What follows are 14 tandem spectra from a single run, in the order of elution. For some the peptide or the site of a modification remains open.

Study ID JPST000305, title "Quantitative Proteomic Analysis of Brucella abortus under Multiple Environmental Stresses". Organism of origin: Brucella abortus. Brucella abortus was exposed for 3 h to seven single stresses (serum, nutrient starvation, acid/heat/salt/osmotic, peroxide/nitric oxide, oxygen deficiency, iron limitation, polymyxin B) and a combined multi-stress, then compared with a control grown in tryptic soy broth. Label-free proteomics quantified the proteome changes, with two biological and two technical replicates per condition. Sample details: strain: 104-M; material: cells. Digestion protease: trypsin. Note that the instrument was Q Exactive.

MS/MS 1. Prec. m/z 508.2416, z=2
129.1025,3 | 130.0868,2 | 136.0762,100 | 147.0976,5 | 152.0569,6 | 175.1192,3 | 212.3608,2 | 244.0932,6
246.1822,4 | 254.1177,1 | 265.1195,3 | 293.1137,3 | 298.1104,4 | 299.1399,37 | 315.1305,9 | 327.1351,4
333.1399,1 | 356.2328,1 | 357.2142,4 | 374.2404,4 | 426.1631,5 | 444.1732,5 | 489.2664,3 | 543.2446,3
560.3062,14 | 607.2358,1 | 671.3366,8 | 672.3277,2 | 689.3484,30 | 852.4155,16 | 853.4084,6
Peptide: YYEADQVK (0.99)
Mods: none
Theoretical neutral mass: 1014.4658 Da
Source protein: Oligopeptide ABC transporter, periplasmic oligopeptide-binding protein (BruAb2_0684, Q577U3)
Taxon: Brucella abortus
Observed mass: 1014.469 Da
Peptide ends: one end was not made by the enzyme
Residues whose order the peaks leave open: V7-K8
Fragment assignments:
| m/z | ion |
|---|---|
| 129.10 | y(1)-H2O |
| 130.09 | y(1)-NH3 |
| 136.08 | Imm-Y |
| 244.09 | DQ internal |
| 246.18 | y(2) |
| 265.12 | YE-CO internal |
| 293.11 | YE internal |
| 299.14 | a(2) |
| 315.13 | ADQ internal |
| 327.14 | b(2) |
| 356.23 | y(3)-H2O |
| 357.21 | y(3)-NH3 |
| 374.24 | y(3) |
| 444.17 | EADQ internal |
| 489.27 | y(4) |
| 560.31 | y(5) |
| 671.34 | y(6)-H2O |
| 672.33 | y(6)-NH3 |
| 689.35 | y(6) |
| 852.42 | y(7) |

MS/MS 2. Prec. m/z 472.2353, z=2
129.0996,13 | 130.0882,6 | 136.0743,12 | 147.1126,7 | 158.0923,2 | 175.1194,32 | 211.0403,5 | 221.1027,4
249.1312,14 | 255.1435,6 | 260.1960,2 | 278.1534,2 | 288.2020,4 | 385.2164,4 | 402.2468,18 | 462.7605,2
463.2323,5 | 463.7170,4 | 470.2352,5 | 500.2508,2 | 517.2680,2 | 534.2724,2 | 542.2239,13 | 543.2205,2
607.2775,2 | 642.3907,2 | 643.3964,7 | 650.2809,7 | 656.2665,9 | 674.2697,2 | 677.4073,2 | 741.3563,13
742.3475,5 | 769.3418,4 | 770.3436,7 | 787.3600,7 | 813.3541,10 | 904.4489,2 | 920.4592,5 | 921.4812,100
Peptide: LYQDNIR, carrying a sodium ion in place of a proton (+21.982 Da) at an undetermined site (0.90)
Source protein: Large ribosomal subunit protein uL5 (rplE, Q57CS0)
Taxon: Brucella abortus
Observed mass: 942.456 Da
Fragment assignments:
| m/z | ion |
|---|---|
| 136.07 | Imm-Y |
| 158.09 | y(1)-NH3 |
| 175.12 | y(1) |
| 288.20 | y(2) |
| 385.22 | y(3)-NH3 |
| 402.25 | y(3) |
| 463.23 | parent-H2O 2+ |
| 463.72 | parent-NH3 2+ |
| 542.22 | b(4) |
| 656.27 | b(5) |
| 813.35 | y(6)-NH3 |

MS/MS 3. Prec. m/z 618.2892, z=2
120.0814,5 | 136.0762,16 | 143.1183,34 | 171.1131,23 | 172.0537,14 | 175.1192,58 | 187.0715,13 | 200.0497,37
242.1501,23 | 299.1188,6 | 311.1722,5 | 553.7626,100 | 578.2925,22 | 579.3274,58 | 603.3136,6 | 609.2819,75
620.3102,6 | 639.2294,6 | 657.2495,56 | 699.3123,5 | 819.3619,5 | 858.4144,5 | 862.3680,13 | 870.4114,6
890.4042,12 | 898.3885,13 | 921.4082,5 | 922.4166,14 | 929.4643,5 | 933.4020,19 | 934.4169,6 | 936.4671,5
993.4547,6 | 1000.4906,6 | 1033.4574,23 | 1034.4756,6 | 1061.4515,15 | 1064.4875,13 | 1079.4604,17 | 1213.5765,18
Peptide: EGVAYDIGAYR with a sodium ion in place of a proton (+21.982 Da) (unlocalised) (0.80)
Observed mass: 1234.564 Da
Fragment assignments:
| m/z | ion |
|---|---|
| 136.08 | Imm-Y |
| 143.12 | VA-CO internal |
| 171.11 | VA internal |
| 175.12 | y(1) |
| 187.07 | b(2) |
| 242.15 | IGA internal |
| 553.76 | y(10) 2+ |
| 579.33 | y(5) |
| 609.28 | parent-H2O 2+ |
| 639.23 | b(6)-H2O |
| 657.25 | b(6) |
| 699.31 | y(6)-NH3 |
| 862.37 | y(7)-NH3 |
| 898.39 | b(9) |
| 933.40 | y(8)-NH3 |
| 1033.46 | a(10) |
| 1061.45 | b(10) |

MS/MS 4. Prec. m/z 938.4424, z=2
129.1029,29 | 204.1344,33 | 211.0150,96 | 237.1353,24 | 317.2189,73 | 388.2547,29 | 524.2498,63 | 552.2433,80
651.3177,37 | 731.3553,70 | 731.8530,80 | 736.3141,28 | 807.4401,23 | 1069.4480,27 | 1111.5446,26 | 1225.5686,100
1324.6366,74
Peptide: N[Deamidated]DLAHVDTSDFGNTALGK (0.85)
Mods: deamidation on N1
Theoretical neutral mass: 1874.8646 Da
Source protein: Vitamin B12-dependent ribonucleotide reductase (BruAb1_1048, Q57D87)
Taxon: Brucella abortus
Observed mass: 1874.870 Da
Residues whose order the peaks leave open: N1-A4, D7-D10, F11-T14, G17-K18
Fragment assignments:
| m/z | ion |
|---|---|
| 129.10 | y(1)-H2O |
| 204.13 | y(2) |
| 237.14 | HV internal |
| 317.22 | y(3) |
| 388.25 | y(4) |
| 524.25 | a(5) |
| 552.24 | b(5) |
| 651.32 | b(6) |
| 731.36 | y(14) 2+ |
| 731.85 | y(14) 2+ iso1 |
| 736.31 | b(14)-NH3 2+ |
| 807.44 | y(8) |
| 1069.45 | b(10) |
| 1225.57 | y(12) |
| 1324.64 | y(13) |

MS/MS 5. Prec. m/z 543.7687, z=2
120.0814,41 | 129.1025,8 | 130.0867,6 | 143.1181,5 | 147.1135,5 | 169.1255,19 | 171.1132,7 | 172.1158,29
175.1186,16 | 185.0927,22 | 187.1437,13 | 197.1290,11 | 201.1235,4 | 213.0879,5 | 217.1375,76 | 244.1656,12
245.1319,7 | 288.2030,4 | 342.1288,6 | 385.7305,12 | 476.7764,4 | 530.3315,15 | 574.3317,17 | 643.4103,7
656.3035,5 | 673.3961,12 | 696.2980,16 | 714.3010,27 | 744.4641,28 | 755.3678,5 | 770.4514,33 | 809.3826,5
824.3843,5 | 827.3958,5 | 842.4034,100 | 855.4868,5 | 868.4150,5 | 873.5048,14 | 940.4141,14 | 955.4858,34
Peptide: MLSVSVWDK, carrying a sodium ion in place of a proton (+21.982 Da) at an undetermined site (0.90)
Source protein: Ribosome-recycling factor (frr, Q57CY0)
Taxon: Brucella abortus
Observed mass: 1085.523 Da
Fragment assignments:
| m/z | ion |
|---|---|
| 129.10 | y(1)-H2O |
| 130.09 | y(1)-NH3 |
| 147.11 | y(1) |
| 217.14 | a(2) |
| 245.13 | b(2) |
| 656.30 | y(5) |
| 755.37 | y(6) |
| 824.38 | y(7)-H2O |
| 842.40 | y(7) |
| 940.41 | b(8) |
| 955.49 | y(8) |

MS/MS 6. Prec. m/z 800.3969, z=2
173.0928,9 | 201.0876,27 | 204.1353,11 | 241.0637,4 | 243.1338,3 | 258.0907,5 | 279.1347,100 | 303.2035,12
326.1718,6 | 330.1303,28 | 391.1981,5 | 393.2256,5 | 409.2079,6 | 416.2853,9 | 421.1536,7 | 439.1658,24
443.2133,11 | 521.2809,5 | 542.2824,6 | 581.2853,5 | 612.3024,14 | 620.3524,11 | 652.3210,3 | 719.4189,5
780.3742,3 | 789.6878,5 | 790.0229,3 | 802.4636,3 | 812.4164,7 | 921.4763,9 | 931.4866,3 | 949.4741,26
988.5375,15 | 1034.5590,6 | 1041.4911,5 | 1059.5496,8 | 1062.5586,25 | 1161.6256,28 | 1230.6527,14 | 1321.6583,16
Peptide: AEELVQAAHIVC[Carbamidomethyl]PY (0.99)
Mods: carbamidomethylation on C12
Theoretical neutral mass: 1598.7763 Da
Source protein: Ohr, organic hydroperoxide resistance protein (ohr, Q579A6)
Taxon: Brucella abortus
Observed mass: 1598.779 Da
Peptide ends: one end was not made by the enzyme
Residues whose order the peaks leave open: A1-E2, Q6-A8, P13-Y14
Fragment assignments:
| m/z | ion |
|---|---|
| 173.09 | a(2) |
| 201.09 | b(2) |
| 243.13 | EL internal |
| 258.09 | C[Carbamidomethyl]P internal |
| 279.13 | y(2) |
| 330.13 | b(3) |
| 393.23 | AAHI internal |
| 421.15 | y(3)-H2O |
| 439.17 | y(3) |
| 443.21 | b(4) |
| 542.28 | b(5) |
| 812.42 | b(8) |
| 921.48 | a(9) |
| 949.47 | b(9) |
| 1034.56 | a(10) |
| 1041.49 | y(9)-NH3 |
| 1062.56 | b(10) |
| 1161.63 | b(11) |
| 1321.66 | b(12) |

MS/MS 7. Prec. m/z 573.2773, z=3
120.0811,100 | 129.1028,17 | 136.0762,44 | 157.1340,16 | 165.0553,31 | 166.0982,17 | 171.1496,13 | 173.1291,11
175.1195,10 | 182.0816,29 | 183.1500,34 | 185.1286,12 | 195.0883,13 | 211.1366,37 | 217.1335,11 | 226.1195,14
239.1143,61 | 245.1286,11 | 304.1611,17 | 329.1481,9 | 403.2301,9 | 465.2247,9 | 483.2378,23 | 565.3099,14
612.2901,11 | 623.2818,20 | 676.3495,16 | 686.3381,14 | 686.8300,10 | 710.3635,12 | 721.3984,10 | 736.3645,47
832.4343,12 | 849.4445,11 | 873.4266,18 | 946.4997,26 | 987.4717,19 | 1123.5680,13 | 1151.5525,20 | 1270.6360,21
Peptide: HTPFFTNYRPQFY (0.99)
Mods: none
Theoretical neutral mass: 1716.8049 Da
Source protein: Elongation factor Tu (tuf1, Q2YM08)
Taxon: Brucella abortus
Observed mass: 1716.810 Da
Peptide ends: one end was not made by the enzyme
Residues whose order the peaks leave open: H1-T2, P3-F4, F5-T6, R9-Q11
Fragment assignments:
| m/z | ion |
|---|---|
| 120.08 | Imm-F |
| 136.08 | Imm-Y |
| 182.08 | y(1) |
| 217.13 | PF-CO internal |
| 226.12 | PQ internal |
| 239.11 | b(2) |
| 245.13 | PF internal |
| 329.15 | y(2) |
| 465.22 | b(4)-H2O |
| 483.24 | b(4) |
| 612.29 | b(5)-H2O |
| 686.34 | b(11)-H2O 2+ |
| 686.83 | b(11)-NH3 2+ |
| 710.36 | y(5) |
| 873.43 | y(6) |
| 987.47 | y(7) |

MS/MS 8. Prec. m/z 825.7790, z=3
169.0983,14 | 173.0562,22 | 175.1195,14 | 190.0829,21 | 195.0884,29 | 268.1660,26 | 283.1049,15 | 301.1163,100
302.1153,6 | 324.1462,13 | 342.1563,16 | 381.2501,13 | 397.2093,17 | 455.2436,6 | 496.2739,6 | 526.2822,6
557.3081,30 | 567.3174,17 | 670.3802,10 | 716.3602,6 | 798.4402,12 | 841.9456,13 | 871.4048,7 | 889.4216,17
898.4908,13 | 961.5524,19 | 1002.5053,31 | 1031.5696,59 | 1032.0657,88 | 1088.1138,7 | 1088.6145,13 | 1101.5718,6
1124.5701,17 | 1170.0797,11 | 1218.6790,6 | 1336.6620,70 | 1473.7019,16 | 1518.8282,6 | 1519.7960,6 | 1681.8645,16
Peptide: N[Deamidated]GQIPAVIYGDKQEPLAIAVSYK (0.85)
Mods: deamidation on N1
Theoretical neutral mass: 2474.3057 Da
Source protein: Large ribosomal subunit protein bL25 (rplY, Q57BY2)
Taxon: Brucella abortus
Observed mass: 2474.315 Da
Residues whose order the peaks leave open: N1-G2, P5-Y9, G10-K12, Q13-I18, S21-K23
Fragment assignments:
| m/z | ion |
|---|---|
| 173.06 | b(2) |
| 268.17 | PAV internal |
| 283.10 | b(3)-H2O |
| 301.12 | b(3) |
| 381.25 | IPAV internal |
| 397.21 | y(3) |
| 496.27 | y(4) |
| 567.32 | y(5) |
| 1031.57 | y(19) 2+ |
| 1032.07 | y(19) 2+ iso1 |
| 1088.11 | y(20) 2+ |
| 1088.61 | y(20) 2+ iso1 |
| 1218.68 | y(11) |
| 1518.83 | y(14) |

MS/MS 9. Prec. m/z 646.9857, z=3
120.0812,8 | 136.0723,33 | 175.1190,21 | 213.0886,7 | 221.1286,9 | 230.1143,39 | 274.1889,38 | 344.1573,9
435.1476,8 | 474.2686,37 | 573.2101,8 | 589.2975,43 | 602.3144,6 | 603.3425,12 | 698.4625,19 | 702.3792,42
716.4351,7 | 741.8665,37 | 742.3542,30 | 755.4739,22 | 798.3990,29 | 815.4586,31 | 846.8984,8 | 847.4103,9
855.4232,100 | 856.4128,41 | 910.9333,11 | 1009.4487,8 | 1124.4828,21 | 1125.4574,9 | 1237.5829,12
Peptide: TQNISEETAQIIDAEVR and a sodium ion in place of a proton (+21.982 Da), position not fixed by the fragments (0.90)
Source protein: ATP-dependent zinc metalloprotease FtsH (ftsH, Q57BI9)
Taxon: Brucella abortus
Observed mass: 1937.935 Da
Fragment assignments:
| m/z | ion |
|---|---|
| 175.12 | y(1) |
| 213.09 | b(2)-NH3 |
| 230.11 | b(2) |
| 274.19 | y(2) |
| 344.16 | b(3) |
| 474.27 | y(4) |
| 589.30 | y(5) |
| 702.38 | y(6) |
| 741.87 | y(13) 2+ |
| 798.40 | y(14) 2+ |
| 815.46 | y(7) |
| 846.90 | y(15)-NH3 2+ |
| 855.42 | y(15) 2+ |
| 910.93 | y(16)-NH3 2+ |
| 1124.48 | b(10) |
| 1237.58 | b(11) |

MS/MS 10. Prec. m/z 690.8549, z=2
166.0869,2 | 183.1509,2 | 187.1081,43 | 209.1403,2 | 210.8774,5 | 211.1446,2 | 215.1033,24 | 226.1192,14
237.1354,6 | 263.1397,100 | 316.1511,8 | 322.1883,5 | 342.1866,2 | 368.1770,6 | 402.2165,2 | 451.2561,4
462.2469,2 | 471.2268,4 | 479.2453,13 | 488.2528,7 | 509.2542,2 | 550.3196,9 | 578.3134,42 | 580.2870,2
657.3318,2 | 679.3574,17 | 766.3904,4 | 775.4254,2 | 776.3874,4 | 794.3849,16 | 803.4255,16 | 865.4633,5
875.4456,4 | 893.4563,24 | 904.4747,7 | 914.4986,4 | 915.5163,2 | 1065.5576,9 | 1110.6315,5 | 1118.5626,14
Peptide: DVTPLMHVPQPF (0.99)
Mods: none
Theoretical neutral mass: 1379.6908 Da
Source protein: 30S ribosomal protein S1 (rpsA, Q57FY6)
Taxon: Brucella abortus
Observed mass: 1379.695 Da
Peptide ends: one end was not made by the enzyme
Residues whose order the peaks leave open: D1-V2, P4-M6, P9-Q10
Fragment assignments:
| m/z | ion |
|---|---|
| 166.09 | y(1) |
| 183.15 | PL-CO internal |
| 187.11 | a(2) |
| 209.14 | HV-CO internal |
| 211.14 | PL internal |
| 215.10 | b(2) |
| 226.12 | PQ internal |
| 237.14 | HV internal |
| 263.14 | y(2) |
| 316.15 | b(3) |
| 342.19 | PLM internal |
| 368.18 | MHV internal |
| 462.25 | HVPQ internal |
| 471.23 | y(4)-NH3 |
| 479.25 | PLMH internal |
| 488.25 | y(4) |
| 578.31 | PLMHV internal |
| 657.33 | b(6) |
| 766.39 | a(7) |
| 794.38 | b(7) |
| 865.46 | a(8) |
| 875.45 | b(8)-H2O |
| 893.46 | b(8) |
| 1065.56 | y(9) |
| 1118.56 | b(10) |

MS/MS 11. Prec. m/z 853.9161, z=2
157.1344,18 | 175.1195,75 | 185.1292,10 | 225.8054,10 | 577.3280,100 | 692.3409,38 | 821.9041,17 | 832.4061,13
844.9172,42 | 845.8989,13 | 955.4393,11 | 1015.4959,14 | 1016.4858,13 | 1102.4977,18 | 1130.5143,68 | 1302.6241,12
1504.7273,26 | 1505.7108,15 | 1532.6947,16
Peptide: no peptide assigned
Observed mass: 1705.818 Da

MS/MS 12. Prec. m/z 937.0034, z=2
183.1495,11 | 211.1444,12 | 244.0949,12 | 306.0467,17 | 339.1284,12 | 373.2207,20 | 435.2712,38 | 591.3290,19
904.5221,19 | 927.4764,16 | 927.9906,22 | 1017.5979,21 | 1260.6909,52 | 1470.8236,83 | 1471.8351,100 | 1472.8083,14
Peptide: QDGTPINELSLIAFPTR with an M+1 precursor (0.90)
Mods: none
Theoretical neutral mass: 1870.9789 Da
Source protein: Glutamine amidotransferase domain-containing protein (BruAb1_1548, Q57BV9)
Taxon: Brucella abortus
Observed mass: 1871.992 Da (M+1 peak)
Residues whose order the peaks leave open: Q1-D2, G3-T4, P5-I6, N7-E8, S10-I12, A13-F14, P15-R17
Fragment assignments:
| m/z | ion |
|---|---|
| 183.15 | PI-CO internal |
| 211.14 | PI internal |
| 244.09 | b(2) |
| 373.22 | y(3) |
| 591.33 | y(5) |
| 904.52 | y(8) |
| 927.48 | parent-H2O 2+ |
| 927.99 | parent-NH3 2+ |
| 1017.60 | y(9) |
| 1260.69 | y(11) |
| 1470.82 | y(13) |
| 1471.84 | y(13) iso1 |

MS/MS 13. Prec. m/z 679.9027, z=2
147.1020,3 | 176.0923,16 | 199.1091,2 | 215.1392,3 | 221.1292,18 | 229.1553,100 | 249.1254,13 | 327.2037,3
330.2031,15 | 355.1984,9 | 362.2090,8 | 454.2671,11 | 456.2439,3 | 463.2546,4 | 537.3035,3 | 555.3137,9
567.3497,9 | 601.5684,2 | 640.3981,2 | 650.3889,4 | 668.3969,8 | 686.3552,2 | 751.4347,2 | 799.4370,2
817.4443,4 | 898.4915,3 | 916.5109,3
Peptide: TFITPSGLVITPL (0.99)
Mods: none
Theoretical neutral mass: 1357.7857 Da
Source protein: LPS-assembly protein LptD (lptD, Q57E55)
Taxon: Brucella abortus
Observed mass: 1357.791 Da
Peptide ends: one end was not made by the enzyme
Residues whose order the peaks leave open: T1-F2, P5-L8, P12-L13
Fragment assignments:
| m/z | ion |
|---|---|
| 199.11 | TP internal |
| 215.14 | IT internal |
| 221.13 | a(2) |
| 229.16 | y(2) |
| 249.13 | b(2) |
| 330.20 | y(3) |
| 355.20 | PSGL internal |
| 362.21 | b(3) |
| 454.27 | PSGLV internal |
| 463.25 | b(4) |
| 567.35 | PSGLVI internal |
| 686.36 | b(7)-H2O |
| 799.44 | b(8)-H2O |
| 817.44 | b(8) |
| 898.49 | b(9)-H2O |
| 916.51 | b(9) |

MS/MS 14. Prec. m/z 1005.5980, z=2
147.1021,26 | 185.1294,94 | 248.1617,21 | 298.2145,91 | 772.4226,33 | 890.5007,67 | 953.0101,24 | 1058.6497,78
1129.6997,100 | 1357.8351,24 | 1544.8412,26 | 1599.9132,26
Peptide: IALLNENLAATIDLALITK (0.90)
Mods: none
Theoretical neutral mass: 2009.1772 Da
Source protein: Dps family protein (BruAb1_2123, Q57AB5)
Taxon: Brucella abortus
Observed mass: 2009.181 Da
Peptide ends: one end was not made by the enzyme
Residues whose order the peaks leave open: I1-A2, N5-L8, A10-I17, T18-K19
Fragment assignments:
| m/z | ion |
|---|---|
| 185.13 | b(2) |
| 248.16 | y(2) |
| 298.21 | b(3) |
| 1058.65 | y(10) |
| 1129.70 | y(11) |
| 1599.91 | y(15) |